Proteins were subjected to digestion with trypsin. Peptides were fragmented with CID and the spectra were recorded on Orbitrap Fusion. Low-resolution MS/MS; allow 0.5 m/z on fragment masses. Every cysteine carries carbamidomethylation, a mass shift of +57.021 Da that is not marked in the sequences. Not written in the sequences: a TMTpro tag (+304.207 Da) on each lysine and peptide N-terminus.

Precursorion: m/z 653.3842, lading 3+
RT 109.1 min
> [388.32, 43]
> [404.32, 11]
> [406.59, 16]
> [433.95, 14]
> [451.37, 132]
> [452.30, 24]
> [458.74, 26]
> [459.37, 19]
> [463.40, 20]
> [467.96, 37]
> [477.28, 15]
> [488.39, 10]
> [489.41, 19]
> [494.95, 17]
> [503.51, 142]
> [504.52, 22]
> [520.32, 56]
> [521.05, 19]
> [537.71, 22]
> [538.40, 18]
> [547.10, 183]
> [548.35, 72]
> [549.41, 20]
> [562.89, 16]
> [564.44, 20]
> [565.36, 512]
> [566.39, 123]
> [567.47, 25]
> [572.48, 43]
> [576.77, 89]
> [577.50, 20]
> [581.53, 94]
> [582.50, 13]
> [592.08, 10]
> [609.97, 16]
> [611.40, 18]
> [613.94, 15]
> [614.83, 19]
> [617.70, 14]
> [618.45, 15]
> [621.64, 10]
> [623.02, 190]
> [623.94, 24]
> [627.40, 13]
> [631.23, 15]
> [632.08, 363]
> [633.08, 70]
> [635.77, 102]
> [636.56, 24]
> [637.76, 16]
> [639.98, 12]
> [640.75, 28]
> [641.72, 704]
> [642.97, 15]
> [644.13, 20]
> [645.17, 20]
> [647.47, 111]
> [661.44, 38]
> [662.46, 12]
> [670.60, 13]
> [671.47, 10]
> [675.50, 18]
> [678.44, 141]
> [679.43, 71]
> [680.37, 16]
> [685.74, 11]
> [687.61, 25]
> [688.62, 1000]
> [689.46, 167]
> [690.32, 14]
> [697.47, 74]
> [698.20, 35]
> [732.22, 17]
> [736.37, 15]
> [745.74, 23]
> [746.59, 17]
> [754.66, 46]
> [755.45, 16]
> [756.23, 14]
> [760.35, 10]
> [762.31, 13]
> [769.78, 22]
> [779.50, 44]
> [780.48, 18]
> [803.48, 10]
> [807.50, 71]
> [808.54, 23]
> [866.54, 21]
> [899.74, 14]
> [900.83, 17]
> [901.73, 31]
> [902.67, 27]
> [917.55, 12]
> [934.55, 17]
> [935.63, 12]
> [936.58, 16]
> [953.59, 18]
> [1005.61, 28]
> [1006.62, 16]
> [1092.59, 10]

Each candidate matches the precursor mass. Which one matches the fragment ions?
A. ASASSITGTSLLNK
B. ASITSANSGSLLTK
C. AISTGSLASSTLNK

Choice C, AISTGSLASSTLNK.

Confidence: near certain, 99%
Peak identities:
y1	451.37
y1 iso1	452.30
b7-H2O++	458.74
b7++	467.96
b8++	503.51
b9++	547.10
y2	565.36
y2 iso1	566.39
b10-H2O++	581.53
b11-H2O++	632.08
y10++	641.72
precursor-H2O+++	647.47
y3-NH3	661.44
y3-NH3 iso1	662.46
y3	678.44
y3 iso1	679.43
b12-H2O++	688.62
b12++	697.47
y4	779.50
y4 iso1	780.48
y5	866.54
b8	1005.61
b8 iso1	1006.62